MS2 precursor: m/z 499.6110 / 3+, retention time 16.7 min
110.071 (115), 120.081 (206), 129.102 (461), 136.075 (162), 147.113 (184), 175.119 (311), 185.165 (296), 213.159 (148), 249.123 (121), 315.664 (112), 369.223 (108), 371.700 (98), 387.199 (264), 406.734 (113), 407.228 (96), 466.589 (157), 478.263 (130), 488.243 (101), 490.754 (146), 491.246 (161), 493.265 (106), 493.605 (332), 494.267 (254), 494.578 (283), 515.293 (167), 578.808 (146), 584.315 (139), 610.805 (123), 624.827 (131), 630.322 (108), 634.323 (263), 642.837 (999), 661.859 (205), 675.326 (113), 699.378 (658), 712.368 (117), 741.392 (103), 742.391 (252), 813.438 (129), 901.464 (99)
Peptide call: VLQRLQEDKPDR 0.99
Mods: none
Theoretical neutral mass: 1495.8107 Da
Share of listed intensity explained: 51%
Bonds covered: 7 of 11
Residues whose order the peaks leave open: R4-E7, P10-D11
Fragment assignments: y10^2 = 642.837, y11^2 = 699.378, p-H2O^3 = 493.605, y1 = 175.119, a2 = 185.165, y3 = 387.199, y10-NH3^2 = 634.323, b11^2 = 661.859, y4 = 515.293, y11^3 = 466.589, b2 = 213.159, y9^2 = 578.808, y5^2 = 315.664, y5 = 630.322

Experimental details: Sample conditions: run type: standard. The peptide ions were fragmented by HCD. The sample consists of synthetic peptides.